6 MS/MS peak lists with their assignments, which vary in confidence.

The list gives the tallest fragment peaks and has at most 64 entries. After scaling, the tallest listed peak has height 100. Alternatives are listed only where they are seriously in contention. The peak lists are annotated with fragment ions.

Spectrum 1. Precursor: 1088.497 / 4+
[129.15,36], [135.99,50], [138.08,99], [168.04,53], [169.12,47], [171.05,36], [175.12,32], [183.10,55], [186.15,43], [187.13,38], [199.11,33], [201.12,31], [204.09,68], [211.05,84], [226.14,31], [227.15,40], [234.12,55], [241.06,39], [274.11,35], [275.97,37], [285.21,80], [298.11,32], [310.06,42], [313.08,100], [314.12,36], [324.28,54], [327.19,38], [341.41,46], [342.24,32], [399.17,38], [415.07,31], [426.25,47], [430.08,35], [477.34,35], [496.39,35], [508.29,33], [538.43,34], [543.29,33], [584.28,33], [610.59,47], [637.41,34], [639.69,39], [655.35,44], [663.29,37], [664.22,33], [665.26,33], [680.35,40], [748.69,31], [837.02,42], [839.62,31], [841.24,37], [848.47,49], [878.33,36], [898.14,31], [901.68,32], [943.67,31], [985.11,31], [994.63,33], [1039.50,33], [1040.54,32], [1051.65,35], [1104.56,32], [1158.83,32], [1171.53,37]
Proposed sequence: none found

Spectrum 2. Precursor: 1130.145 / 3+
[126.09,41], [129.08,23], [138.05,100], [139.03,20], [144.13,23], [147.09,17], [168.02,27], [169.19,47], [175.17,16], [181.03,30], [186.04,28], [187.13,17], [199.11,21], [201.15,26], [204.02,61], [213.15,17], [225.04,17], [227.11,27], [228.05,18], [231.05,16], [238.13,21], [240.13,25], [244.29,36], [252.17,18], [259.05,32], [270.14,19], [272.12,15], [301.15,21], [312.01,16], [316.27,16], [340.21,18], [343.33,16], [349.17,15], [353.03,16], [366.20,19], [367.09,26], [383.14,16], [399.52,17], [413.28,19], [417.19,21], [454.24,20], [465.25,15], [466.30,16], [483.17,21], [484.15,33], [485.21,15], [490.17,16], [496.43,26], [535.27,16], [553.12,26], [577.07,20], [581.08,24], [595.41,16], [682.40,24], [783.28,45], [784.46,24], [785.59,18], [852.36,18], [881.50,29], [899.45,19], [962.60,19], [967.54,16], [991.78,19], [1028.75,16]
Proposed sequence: unknown

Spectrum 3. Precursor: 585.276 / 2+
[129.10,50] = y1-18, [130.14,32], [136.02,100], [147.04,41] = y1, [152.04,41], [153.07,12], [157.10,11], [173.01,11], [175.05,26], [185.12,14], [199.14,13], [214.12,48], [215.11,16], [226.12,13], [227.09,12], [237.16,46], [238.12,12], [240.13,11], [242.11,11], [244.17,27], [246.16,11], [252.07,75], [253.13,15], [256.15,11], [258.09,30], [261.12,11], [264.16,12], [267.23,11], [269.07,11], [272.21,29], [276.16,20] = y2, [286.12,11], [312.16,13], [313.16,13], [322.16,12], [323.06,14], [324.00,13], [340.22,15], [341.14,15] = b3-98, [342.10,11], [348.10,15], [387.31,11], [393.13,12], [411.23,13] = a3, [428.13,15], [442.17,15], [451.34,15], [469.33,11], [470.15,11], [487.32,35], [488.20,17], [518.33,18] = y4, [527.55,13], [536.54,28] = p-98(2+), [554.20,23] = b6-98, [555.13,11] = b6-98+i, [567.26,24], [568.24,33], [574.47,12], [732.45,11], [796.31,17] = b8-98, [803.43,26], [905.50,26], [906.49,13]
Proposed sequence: K[Acetyl]T[Phospho]SAAAIEEK (prob. 0.60); else [Acetyl]-KTS[Phospho]AAAIEEK (prob. 0.30); else [Acetyl]-KT[Phospho]SAAAIEEK (prob. 0.10)
These differ only in where the modification sits.

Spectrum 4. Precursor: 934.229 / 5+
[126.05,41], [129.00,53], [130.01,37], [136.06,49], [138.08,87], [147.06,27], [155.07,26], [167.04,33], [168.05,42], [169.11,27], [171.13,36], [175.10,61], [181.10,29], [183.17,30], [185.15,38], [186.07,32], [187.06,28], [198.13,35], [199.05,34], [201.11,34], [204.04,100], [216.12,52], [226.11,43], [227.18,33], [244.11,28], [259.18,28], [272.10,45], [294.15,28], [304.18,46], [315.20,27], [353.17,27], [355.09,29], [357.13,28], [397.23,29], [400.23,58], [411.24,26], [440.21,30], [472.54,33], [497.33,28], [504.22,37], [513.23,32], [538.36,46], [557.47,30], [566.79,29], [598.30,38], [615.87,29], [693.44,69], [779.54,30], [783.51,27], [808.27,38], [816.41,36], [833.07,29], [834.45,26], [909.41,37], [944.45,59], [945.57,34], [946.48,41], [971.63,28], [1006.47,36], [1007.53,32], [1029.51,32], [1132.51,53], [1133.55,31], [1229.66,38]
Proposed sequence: none found

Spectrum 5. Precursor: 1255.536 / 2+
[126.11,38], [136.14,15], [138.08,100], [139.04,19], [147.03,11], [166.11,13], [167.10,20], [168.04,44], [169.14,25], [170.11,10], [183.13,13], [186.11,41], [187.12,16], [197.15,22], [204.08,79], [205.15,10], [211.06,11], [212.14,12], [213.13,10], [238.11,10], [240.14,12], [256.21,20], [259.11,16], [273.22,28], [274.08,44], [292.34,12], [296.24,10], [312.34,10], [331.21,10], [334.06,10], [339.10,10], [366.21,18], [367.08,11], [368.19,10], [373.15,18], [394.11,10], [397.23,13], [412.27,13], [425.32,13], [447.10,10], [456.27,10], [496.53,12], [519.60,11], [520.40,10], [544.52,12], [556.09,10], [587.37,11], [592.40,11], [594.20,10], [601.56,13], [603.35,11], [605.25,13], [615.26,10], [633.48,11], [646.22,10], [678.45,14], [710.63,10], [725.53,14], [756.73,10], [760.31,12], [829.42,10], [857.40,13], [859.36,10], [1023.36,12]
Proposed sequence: no reliable match

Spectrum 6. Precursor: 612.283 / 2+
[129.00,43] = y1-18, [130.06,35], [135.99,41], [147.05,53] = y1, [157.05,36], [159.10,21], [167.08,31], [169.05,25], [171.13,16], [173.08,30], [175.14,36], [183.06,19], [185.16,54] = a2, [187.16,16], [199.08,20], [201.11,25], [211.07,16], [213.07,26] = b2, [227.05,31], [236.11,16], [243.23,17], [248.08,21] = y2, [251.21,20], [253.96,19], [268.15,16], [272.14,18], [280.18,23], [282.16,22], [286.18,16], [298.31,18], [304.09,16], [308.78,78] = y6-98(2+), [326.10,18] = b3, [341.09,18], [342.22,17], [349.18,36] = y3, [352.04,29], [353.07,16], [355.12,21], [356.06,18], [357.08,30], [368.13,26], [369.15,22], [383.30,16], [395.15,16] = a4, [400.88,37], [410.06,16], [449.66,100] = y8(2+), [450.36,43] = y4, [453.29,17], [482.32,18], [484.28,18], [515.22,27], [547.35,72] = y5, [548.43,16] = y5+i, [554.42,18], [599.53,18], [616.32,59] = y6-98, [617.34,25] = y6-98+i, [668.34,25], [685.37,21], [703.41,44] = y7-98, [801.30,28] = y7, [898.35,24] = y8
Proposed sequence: [Ammonia-loss]-QTLPSS[Phospho]PTTTK (prob. 0.85); else [Ammonia-loss]-QTLPS[Phospho]SPTTTK (prob. 0.15)
These differ only in where the modification sits.
Formula: C49H83N12O22P; Explained intensity: 42%; Protein match: RNA-binding protein Nova-1 (Nova1, Q9JKN6)

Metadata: The analysed material came from Mus musculus. MS instrument: Orbitrap Fusion Lumos. Expect fragment mass errors of up to 0.5 m/z.